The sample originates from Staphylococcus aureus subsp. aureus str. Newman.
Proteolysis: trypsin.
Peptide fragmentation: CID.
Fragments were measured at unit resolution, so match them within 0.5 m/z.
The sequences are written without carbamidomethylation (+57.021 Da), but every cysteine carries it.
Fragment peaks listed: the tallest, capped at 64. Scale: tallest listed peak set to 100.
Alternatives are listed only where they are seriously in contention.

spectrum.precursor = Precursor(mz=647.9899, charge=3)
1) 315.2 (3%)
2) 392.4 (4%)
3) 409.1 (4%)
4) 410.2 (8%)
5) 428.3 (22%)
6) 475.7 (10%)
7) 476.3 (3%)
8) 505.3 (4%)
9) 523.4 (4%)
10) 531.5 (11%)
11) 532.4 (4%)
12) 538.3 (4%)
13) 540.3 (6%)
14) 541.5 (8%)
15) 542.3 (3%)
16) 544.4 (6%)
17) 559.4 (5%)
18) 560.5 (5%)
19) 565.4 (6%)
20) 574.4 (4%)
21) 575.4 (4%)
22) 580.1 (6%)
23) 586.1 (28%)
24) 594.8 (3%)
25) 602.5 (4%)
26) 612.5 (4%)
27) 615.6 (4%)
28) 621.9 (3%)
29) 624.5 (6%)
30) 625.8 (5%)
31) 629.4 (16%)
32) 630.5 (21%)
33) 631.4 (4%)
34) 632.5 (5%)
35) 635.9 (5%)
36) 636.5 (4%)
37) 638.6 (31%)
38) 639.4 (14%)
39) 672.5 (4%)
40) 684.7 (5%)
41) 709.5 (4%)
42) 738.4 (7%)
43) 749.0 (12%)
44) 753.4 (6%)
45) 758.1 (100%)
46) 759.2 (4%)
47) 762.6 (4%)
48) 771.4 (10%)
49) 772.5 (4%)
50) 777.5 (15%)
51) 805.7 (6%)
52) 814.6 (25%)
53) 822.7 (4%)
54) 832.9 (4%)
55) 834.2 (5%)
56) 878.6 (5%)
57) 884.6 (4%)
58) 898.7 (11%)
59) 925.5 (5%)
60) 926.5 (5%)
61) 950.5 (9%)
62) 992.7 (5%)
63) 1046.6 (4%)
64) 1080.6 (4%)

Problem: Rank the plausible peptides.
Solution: ADKLPSKDHPDYADLEK
Match probability: 99%

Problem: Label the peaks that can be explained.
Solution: 315.2 -> b(3); 410.2 -> b(4)-H2O; 428.3 -> b(4) or b(8)^2; 475.7 -> y(8)^2; 544.4 -> y(9)^2; 586.1 -> y(15)^3; 709.5 -> y(12)^2; 738.4 -> y(6); 749.0 -> y(13)-H2O^2; 758.1 -> y(13)^2; 777.5 -> b(14)^2; 814.6 -> y(14)^2; 878.6 -> y(15)^2; 898.7 -> b(16)^2; 950.5 -> y(8); 992.7 -> b(9)

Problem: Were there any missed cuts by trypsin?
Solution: n = 2; after K3 and K7.

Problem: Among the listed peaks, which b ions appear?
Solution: b3, b9, b14 and b16.